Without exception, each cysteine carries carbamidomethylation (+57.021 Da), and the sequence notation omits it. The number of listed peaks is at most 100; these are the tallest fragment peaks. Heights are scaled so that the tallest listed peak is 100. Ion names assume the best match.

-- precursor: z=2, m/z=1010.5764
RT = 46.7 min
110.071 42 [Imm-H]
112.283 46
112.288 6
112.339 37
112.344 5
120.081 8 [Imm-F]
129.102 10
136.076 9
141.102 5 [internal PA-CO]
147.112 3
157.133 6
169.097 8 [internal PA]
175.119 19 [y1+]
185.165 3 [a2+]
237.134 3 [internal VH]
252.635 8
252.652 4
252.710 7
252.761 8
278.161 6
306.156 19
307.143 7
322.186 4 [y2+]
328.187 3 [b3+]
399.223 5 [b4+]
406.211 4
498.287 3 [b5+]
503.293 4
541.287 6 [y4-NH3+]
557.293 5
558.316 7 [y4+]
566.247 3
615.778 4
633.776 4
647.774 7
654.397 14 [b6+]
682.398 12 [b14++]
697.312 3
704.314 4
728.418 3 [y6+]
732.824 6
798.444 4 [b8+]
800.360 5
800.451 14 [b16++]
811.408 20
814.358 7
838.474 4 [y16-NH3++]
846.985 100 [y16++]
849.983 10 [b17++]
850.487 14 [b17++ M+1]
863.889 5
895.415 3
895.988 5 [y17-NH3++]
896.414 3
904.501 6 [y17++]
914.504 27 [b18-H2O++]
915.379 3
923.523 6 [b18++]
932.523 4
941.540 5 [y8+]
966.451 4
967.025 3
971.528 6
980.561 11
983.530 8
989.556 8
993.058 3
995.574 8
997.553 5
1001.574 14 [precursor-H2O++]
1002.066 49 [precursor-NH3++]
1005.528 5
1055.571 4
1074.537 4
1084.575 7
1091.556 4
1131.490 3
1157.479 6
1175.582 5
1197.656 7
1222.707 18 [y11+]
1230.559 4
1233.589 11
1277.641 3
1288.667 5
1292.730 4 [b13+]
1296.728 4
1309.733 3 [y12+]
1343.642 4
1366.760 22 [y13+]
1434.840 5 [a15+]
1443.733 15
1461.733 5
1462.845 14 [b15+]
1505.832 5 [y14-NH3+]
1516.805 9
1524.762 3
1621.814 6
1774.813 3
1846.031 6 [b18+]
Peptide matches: {"VLDAVRGSPAINVAVHVFR": "99%"}
Chemical formula: C91H150N28O24; Error: +0.2 ppm; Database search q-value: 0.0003; Protein: Transthyretin (TTR, P02766); Residues: 36-54; Neutral mass: 2019.138 Da; Order not fixed by the main ion series: V1-L2, P9-I11, N12-V13

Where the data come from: organism=Homo sapiens. The sample: material: right atrium biopsy; clinical group: mitral valve regurgitation; fraction: 6. Proteolysis was carried out with trypsin. MS2 spectra: HCD, acquired on Q Exactive.